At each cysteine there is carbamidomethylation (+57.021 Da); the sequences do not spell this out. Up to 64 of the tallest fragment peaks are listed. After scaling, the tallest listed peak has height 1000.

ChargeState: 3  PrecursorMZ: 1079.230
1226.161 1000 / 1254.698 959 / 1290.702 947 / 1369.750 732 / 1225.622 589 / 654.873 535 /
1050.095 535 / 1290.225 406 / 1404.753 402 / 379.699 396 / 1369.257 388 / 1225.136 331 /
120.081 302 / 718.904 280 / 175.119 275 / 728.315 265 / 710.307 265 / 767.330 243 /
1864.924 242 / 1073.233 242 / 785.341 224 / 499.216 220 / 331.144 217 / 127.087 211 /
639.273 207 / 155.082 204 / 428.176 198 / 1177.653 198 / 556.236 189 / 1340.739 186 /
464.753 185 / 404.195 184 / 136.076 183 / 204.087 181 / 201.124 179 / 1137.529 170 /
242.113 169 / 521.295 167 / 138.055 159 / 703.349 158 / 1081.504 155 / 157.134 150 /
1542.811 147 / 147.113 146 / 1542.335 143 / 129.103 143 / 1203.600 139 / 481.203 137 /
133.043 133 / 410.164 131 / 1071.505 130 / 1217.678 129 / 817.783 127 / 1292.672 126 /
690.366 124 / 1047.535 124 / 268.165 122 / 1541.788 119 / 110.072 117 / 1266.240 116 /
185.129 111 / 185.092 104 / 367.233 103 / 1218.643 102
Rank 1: GPSGEAGTAGPPGTPGPQGLLGAPGILGLPGSRGER (90%)
Mods: none | Calculated mass: 3234.6745 Da | Bonds covered: 16 of 35 | Protein match: Collagen alpha-2(I) chain (COL1A2, P08123) | Protein positions: 847-882
Ion assignments:
127.09	a2
155.08	b2
175.12	y1
185.09	internal-PS
242.11	b3
268.17	internal-PGI
379.70	y7(2+)
410.16	b5-H2O
428.18	b5
464.75	y9(2+)
481.20	b6-H2O
499.22	b6
521.30	y10(2+)
556.24	b7
639.27	b8-H2O
654.87	y13(2+)
710.31	b9-H2O
718.90	y15(2+)
728.32	b9
767.33	b10-H2O
785.34	b10
1050.10	y22(2+)
1073.23	prec-H2O(3+)
1137.53	b14
1177.65	y25(2+)
1217.68	y26-NH3(2+)
1226.16	y26(2+)
1254.70	y27(2+)
1290.23	y28(2+)
1340.74	y29(2+)
1369.26	y30(2+)
1369.75	y30(2+) 13C
1404.75	y31(2+)

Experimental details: Derived from Homo sapiens. The sample: material: cells; extract: HLA class I bound peptides (immunoprecipitation); fraction: SCX fraction 2. Fragmentation mode: HCD.